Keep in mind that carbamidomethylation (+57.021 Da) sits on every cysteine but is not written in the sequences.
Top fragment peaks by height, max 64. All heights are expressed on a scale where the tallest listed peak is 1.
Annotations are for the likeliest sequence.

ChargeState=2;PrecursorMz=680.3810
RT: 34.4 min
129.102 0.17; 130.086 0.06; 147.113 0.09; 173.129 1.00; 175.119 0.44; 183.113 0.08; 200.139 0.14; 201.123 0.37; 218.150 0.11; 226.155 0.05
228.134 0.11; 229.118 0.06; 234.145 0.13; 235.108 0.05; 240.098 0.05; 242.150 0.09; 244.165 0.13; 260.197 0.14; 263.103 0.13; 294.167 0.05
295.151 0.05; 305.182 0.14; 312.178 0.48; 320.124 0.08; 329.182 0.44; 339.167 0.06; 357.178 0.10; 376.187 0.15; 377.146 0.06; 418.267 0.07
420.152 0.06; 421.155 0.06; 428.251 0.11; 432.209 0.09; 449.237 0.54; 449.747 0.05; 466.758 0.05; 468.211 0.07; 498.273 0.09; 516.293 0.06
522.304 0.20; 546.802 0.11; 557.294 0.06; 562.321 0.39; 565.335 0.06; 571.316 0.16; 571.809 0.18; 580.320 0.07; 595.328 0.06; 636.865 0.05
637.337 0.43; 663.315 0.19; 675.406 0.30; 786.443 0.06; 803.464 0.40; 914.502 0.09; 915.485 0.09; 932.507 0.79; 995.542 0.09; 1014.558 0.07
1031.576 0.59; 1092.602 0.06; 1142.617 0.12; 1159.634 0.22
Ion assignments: 175.12 -> y1 +R, 312.18 -> y2 +H, 449.24 -> y3 +H, 562.32 -> y4 +L, 675.41 -> y5 +L, 803.46 -> y6 +Q, 932.51 -> y7 +E, 466.76 -> y7++, 1031.58 -> y8 +V, 516.29 -> y8++, 1159.63 -> y9 +Q, 580.32 -> y9++, 636.87 -> y10++ +L, 201.12 -> b2 +SL, 329.18 -> b3 +Q, 428.25 -> b4 +V, 557.29 -> b5 +E, 294.17 -> y2-H2O, 295.15 -> y2-NH3, 432.21 -> y3-NH3, 786.44 -> y6-NH3, 914.50 -> y7-H2O, 915.49 -> y7-NH3, 1014.56 -> y8-NH3, 1142.62 -> y9-NH3, 571.32 -> y9-H2O++, 571.81 -> y9-NH3++, 183.11 -> b2-H2O, 173.13 -> a2, 200.14 -> QV-CO internal, 228.13 -> QV internal, 229.12 -> VE internal, 242.15 -> LQ internal, 339.17 -> QVE-H2O internal, 357.18 -> QVE internal
First choice: SLQVEQLLHHR - 99%
Theoretical neutral mass: 1358.7419 Da
Matched intensity: 72%
Taxon: Homo sapiens
Precursor neutral mass: 1358.747 Da
Residues the ladder does not order: none

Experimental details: Sampled organism(s): Homo sapiens. The sample: clinical group: histologically normal; time: adult; material: monocytes; extract: basic reversed-phase peptide fractionation; method: basic reversed-phase fractionation, LTQ Orbitrap Elite; fraction: 24. Fragmentation = HCD.